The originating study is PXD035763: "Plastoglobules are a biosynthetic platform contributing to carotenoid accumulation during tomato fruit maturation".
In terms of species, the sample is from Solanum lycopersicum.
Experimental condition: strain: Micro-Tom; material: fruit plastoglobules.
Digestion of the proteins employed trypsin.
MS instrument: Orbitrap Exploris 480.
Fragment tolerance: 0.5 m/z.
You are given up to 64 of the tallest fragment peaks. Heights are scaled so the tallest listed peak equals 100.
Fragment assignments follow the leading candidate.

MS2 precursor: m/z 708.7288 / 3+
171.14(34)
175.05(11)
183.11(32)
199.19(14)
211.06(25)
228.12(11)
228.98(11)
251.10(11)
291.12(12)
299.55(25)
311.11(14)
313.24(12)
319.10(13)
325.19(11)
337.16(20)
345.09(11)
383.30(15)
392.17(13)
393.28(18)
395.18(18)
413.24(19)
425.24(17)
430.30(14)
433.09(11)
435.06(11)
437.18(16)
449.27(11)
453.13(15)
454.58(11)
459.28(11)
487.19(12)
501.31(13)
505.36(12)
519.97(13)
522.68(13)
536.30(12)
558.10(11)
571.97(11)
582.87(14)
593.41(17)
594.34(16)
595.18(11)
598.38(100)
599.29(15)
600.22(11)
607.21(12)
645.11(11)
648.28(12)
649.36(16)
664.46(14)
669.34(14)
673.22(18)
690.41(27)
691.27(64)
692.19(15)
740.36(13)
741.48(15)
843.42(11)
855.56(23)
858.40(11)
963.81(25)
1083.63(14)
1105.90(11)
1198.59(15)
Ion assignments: {"171.14": "a2", "175.05": "y1", "199.19": "b2", "228.12": "y2-H2O", "413.24": "y4-NH3", "430.30": "y4", "501.31": "y5", "598.38": "y6", "599.29": "y6 M+1", "669.34": "y7", "740.36": "y8", "855.56": "y9", "858.40": "y16++", "963.81": "y18++", "1083.63": "y11", "1198.59": "y12"}
Top candidate: VVPLFEKLDDLDAAPAAIAR (confidence 99%)
Mods: none; Intensity explained: 32%; Bond coverage: 11 of 19; Source protein: Phosphoenolpyruvate carboxylase (ppc2, A0A3Q7HGM6); Position in protein: 555-574; Taxon: Solanum lycopersicum; Precursor neutral mass: 2123.165 Da; Residues the ladder does not order: P3-L4, F5-L8, D10-L11, A17-A19